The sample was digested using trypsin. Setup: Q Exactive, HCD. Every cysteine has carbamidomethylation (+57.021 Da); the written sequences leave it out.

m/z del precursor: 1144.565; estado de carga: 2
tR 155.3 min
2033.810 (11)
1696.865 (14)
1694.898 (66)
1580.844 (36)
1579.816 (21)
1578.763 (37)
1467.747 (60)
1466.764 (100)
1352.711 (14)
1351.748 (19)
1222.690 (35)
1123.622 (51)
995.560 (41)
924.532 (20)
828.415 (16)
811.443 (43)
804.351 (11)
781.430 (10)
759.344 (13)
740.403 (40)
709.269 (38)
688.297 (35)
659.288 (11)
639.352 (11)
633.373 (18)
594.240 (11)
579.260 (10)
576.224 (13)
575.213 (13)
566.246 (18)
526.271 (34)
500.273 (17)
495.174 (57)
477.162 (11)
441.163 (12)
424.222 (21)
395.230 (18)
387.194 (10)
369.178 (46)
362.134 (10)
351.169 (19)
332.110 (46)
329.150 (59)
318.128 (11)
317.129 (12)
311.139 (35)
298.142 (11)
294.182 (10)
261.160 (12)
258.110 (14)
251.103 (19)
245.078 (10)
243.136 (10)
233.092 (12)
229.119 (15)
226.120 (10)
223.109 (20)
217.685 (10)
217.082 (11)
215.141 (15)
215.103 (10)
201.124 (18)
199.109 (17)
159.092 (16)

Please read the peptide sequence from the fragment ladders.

The precursor at m/z 1144.565, charge 2+, has a neutral mass of 2287.115 Da.

Reading the y ions from the C-terminus, with water plus a proton (19.018) as the start:
y2 294.182: +275.164 = a gap (could be F + K, in either order)
y3 395.230: +101.048 = T
y4 526.271: +131.041 = M
y5 639.352: +113.081 = L/I
y6 740.403: +101.051 = T
y7 811.443: +71.040 = A
y8 924.532: +113.089 = L/I
y9 995.560: +71.028 = A
y10 1123.622: +128.062 = Q
y11 1222.690: +99.068 = V
y12 1351.748: +129.058 = E
y13 1466.764: +115.016 = D
From: last y ion; to: whole peptide (MH+); difference: 821.36 = a gap, left open

From the N-terminus, the b series, with one proton (1.007) as its origin:
b2 251.103: +250.096 = a gap (could be S + Y, in either order)
b4 495.174: +244.071 = a gap (could be D + E, or M(+15.99) + P, in either order)
b5 594.240: +99.066 = V
b6 709.269: +115.029 = D

From b 709.269, y 1466.764 and the neutral mass: 113.10 = L/I

Together the steps give [gap 250.096][gap 244.071]VDLDEVQALATLMT[gap 275.164], with each open stretch written as its mass. Mass does not tell L from I, so L stands for either.

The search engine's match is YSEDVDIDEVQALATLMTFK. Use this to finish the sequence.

250.096 Da is YS, whose residues add up to 250.095.
244.071 Da is ED, whose residues add up to 244.070.
275.164 Da is FK, whose residues add up to 275.163.
Calculated mass 2287.093 Da; observed 2287.115 Da.

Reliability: 99%
Ion assignments: 294.182: y2, 395.230: y3, 526.271: y4, 639.352: y5, 740.403: y6, 811.443: y7, 924.532: y8, 995.560: y9, 1123.622: y10, 1222.690: y11, 1351.748: y12, 1466.764: y13, 251.103: b2, 495.174: b4, 594.240: b5, 709.269: b6, 781.430: y14-H2O++, 233.092: b2-H2O, 362.134: b3-H2O, 477.162: b4-H2O, 576.224: b5-H2O, 804.351: b7-H2O, 223.109: a2, 566.246: a5, 201.124: int DI-CO, 215.103: int DV, 215.141: int TL, 217.082: int SE, 229.119: int DI, 245.078: int ED, 332.110: int SED